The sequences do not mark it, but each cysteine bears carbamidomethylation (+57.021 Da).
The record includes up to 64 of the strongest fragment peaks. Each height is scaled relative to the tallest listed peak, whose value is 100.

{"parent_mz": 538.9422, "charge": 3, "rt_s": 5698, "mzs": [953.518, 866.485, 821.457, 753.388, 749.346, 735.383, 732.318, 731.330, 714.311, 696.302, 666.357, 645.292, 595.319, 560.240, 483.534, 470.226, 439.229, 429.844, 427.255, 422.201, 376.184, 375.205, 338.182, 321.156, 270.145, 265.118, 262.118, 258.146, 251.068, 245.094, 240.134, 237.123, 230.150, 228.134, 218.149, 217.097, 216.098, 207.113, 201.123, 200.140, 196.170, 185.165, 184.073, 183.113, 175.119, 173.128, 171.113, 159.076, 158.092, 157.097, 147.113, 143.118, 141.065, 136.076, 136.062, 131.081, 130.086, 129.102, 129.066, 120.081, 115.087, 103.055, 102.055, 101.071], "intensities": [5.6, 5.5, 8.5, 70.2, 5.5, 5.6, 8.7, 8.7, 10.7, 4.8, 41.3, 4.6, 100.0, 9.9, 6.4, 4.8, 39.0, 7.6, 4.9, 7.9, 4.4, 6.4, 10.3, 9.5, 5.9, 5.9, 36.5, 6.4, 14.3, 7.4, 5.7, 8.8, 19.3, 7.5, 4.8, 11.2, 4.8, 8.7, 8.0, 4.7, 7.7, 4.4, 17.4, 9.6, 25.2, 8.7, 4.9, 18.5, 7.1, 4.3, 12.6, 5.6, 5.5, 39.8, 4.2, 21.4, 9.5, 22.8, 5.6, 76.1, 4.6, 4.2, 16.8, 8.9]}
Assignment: FNLGTESLSAGVTYR (confidence 99%)
Modifications: none
Calculated monoisotopic mass: 1613.8049 Da
Error: -0.1 ppm
Explained intensity: 77%
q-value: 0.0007
Taxon: Chlorella vulgaris
Observed mass: 1613.805 Da
Interpreted peaks:
- 595.319: y_5
- 120.081: immonium F
- 753.388: y_7
- 666.357: y_6
- 136.076: immonium Y
- 439.229: y_3
- 262.118: b_2
- 175.119: y_1
- 129.102: GV-CO internal
- 131.081: GT-CO internal
- 159.076: GT internal
- 102.055: immonium E
- 338.182: y_2
- 183.113: SL-H2O internal
- 321.156: y_2-NH3
- 101.071: AG-CO internal
- 237.123: TY-CO internal
- 732.318: b_7-NH3
- 731.330: b_7-H2O
- 173.128: SL-CO internal
- 201.123: SL internal
- 422.201: y_3-NH3
- 228.134: NL internal
- 245.094: b_2-NH3
- 158.092: y_1-NH3
- 375.205: b_3
- 258.146: GVT internal
- 265.118: TY internal
- 240.134: GVT-H2O internal
- 143.118: LG-CO internal
- 735.383: y_7-H2O
- 129.066: AG internal
- 141.065: GT-H2O internal
- 749.346: b_7
- 171.113: LG internal
- 216.098: SAG internal
- 200.140: NL-CO internal
- 645.292: b_6-NH3
- 157.097: GV internal

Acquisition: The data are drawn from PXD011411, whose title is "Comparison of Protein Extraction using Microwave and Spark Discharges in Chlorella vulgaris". This one is from Chlorella vulgaris. Sample conditions: material: whole cells; treatment: spark discharge; extract: pellet; time: directly processed. The digest was prepared with trypsin. Instrument = Q Exactive; fragmentation = HCD.